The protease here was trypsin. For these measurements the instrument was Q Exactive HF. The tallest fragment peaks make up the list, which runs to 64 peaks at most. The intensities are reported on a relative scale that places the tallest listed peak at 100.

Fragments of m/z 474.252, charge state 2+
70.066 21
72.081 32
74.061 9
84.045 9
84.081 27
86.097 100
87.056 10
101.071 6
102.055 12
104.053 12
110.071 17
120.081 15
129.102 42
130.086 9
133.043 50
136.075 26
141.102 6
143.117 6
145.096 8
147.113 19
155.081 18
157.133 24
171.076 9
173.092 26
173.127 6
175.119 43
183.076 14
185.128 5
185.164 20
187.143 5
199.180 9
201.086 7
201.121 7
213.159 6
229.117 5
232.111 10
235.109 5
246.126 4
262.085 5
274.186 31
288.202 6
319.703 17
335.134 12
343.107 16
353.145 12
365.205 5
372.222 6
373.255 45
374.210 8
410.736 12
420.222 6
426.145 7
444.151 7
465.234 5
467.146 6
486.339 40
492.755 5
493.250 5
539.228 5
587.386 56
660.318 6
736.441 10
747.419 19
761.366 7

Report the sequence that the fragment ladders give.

At charge 2+, a precursor m/z of 474.252 gives a neutral mass of 946.489 Da.

y ions read from the C-terminal end; the starting point is water plus a proton (19.018):
y1 175.119: +156.101 = R
y2 274.186: +99.067 = V
y3 373.255: +99.069 = V
y4 486.339: +113.084 = L/I
y5 587.386: +101.047 = T
y6 747.419: +160.033 = C(+57.02)
Going from the last y ion to the whole peptide (MH+): 200.08 = perhaps A + E (order unknown)

So far the sequence reads [gap 200.08]C[+57.0215]TLVVR, with masses in place of the unread parts. L is written for L/I.

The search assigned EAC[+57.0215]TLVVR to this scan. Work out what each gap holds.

200.08 = EA (calculated 200.080)
Its calculated mass is 946.491 Da, and the precursor gives 946.489.

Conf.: 99%
Fragment annotation:
72.081,immonium V
74.061,immonium T
84.045,immonium E-H2O
86.097,immonium L/I
102.055,a1
133.043,immonium C(cam)
173.092,a2
175.119,y1
183.076,b2-H2O
185.164,internal LV-CO
201.086,b2
213.159,internal LV
262.085,internal C[+57.0215]T
274.186,y2
343.107,b3-H2O
365.205,y6-H2O²⁺
373.255,y3
374.210,y6²⁺
444.151,b4-H2O
486.339,y4
587.386,y5
747.419,y6